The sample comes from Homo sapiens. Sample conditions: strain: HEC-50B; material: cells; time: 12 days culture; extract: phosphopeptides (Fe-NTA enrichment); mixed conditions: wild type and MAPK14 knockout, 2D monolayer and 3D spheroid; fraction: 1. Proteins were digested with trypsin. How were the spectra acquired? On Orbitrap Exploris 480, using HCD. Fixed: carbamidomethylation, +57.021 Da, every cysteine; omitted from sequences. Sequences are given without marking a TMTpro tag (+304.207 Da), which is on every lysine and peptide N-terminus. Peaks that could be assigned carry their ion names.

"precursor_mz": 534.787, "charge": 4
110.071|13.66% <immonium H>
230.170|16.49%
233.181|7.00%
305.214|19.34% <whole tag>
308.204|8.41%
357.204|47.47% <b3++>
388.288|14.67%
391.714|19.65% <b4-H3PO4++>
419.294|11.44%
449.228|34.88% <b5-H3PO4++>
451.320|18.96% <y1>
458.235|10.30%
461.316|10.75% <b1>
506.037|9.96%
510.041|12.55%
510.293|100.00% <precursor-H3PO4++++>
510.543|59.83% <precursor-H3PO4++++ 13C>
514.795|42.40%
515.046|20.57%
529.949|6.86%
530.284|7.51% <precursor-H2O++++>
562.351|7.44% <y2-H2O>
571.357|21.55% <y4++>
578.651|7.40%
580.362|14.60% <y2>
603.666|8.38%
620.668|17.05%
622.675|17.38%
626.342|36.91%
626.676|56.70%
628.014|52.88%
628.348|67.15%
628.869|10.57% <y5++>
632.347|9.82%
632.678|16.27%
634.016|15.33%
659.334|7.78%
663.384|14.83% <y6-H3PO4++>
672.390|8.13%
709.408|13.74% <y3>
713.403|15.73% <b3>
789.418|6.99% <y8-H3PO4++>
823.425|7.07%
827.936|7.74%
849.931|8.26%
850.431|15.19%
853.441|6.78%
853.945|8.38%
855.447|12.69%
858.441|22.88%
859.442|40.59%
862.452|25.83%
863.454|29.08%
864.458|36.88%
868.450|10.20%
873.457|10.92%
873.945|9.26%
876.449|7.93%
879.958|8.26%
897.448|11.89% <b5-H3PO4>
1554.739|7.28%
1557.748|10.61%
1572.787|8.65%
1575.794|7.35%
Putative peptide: RHDS[Phospho]DKEEK
Estimated probability: 99%
Other candidates: -
Calculated monoisotopic mass: 2135.1194 Da | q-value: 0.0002 | From protein: M-phase phosphoprotein 8 (MPHOSPH8, Q99549) | Residues: 422-430 | Organism: Homo sapiens | Neutral mass: 2135.119 Da | Order not shown by the fragments: H2-D3